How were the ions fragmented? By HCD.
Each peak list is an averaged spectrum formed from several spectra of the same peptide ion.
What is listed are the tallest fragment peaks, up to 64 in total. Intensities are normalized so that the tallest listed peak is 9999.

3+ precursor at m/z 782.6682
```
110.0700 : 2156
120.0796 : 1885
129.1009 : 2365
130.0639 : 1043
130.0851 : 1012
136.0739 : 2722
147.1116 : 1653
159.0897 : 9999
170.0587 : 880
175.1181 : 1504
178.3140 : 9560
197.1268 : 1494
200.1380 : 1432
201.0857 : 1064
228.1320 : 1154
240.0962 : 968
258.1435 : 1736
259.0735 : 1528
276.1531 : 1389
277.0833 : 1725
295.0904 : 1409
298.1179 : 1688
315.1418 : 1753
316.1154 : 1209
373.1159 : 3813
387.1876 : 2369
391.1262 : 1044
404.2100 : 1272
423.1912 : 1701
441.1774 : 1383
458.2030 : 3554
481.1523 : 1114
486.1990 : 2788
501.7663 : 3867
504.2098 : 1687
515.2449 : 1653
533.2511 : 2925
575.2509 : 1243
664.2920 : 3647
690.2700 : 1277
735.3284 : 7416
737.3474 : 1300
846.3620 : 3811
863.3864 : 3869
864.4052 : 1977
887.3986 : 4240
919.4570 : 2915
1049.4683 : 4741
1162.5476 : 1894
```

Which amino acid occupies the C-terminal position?
Lysine, written K.

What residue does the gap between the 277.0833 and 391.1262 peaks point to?
Observed difference: 114.0429. Matching residue: asparagine (N). Residue mass: 114.0429.

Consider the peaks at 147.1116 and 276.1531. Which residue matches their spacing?
With a residue mass of 129.0426, glutamate (E) matches the gap of 129.0415.

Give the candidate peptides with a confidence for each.
1. EM[Oxidation]NIADYDAELW[Oxidation]QAMEQEK [secure, 99%]

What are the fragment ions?
mz,ion
129.1009,y_1-H2O
130.0851,y_1-NH3
136.0739,Imm-Y
147.1116,y_1
159.0897,Imm-W
200.1380,internal NI-CO
201.0857,internal AE
228.1320,internal NI
258.1435,y_2-H2O
259.0735,b_2-H2O
276.1531,y_2
277.0833,b_2
316.1154,internal DAE
373.1159,b_3-H2O
387.1876,y_3-NH3
391.1262,b_3
404.2100,y_3
423.1912,y_7-H2O^2+
486.1990,b_4-H2O
504.2098,b_4
515.2449,y_4-H2O
533.2511,y_4
575.2509,b_5
664.2920,y_5
690.2700,b_6
735.3284,y_6
846.3620,y_7-NH3
863.3864,y_7